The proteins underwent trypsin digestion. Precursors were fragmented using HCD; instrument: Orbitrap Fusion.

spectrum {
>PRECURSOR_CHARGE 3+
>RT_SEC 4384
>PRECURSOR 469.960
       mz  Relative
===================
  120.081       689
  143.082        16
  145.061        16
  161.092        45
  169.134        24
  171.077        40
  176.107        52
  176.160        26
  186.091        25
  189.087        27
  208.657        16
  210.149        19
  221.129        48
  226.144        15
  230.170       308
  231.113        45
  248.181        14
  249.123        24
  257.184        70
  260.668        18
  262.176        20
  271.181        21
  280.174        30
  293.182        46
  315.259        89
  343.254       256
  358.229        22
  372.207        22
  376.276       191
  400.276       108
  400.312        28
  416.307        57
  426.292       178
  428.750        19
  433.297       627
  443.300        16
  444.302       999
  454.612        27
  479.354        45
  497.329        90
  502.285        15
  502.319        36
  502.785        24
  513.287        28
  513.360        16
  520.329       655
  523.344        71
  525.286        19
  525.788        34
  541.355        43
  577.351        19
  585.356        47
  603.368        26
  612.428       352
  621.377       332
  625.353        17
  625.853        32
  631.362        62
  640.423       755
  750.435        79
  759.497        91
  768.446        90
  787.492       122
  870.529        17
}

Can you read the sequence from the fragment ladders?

At charge 3+, a precursor m/z of 469.960 gives a neutral mass of 1406.858 Da.

Take water plus a proton (19.018) as the start and read the y series from the C-terminus:
y1 376.276: +357.258 = K(+229.16)
y2 433.297: +57.021 = G
y3 520.329: +87.032 = S
y4 621.377: +101.048 = T
y5 768.446: +147.069 = F
Last y -> MH+ (whole peptide): 639.42 = a stretch of undetermined residues

b series, N-terminal residue first, counted from a proton (1.007):
b1 343.254: +342.247 = L/I with the terminal +229.16
b2 444.302: +101.048 = T
b3 541.355: +97.053 = P
b4 640.423: +99.068 = V
b5 787.492: +147.069 = F

Matched to (+229.16)-LTPVFTSGK(+229.16), 1406.854 Da calc. The ladders do not distinguish L from I.

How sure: 99%
Interpreted peaks:
  444.302 b2
  640.423 b4
  120.081 imm F
  520.329 y3
  433.297 y2
  612.428 a4
  621.377 y4
  230.170 whole tag
  343.254 b1
  376.276 y1
  426.292 b2-H2O
  787.492 b5
  759.497 a5
  768.446 y5
  315.259 a1
  750.435 y5-H2O
  523.344 b3-H2O
  416.307 a2
  221.129 int(FT-CO)
  161.092 int(TS-CO)
  231.113 int(FT-H2O)
  541.355 b3
  171.077 int(TS-H2O)
  502.319 y3-H2O
  189.087 int(TS)
  603.368 y4-H2O
  249.123 int(FT)
  260.668 y3 2+
  870.529 b6-H2O
  145.061 int(SG)
  513.360 a3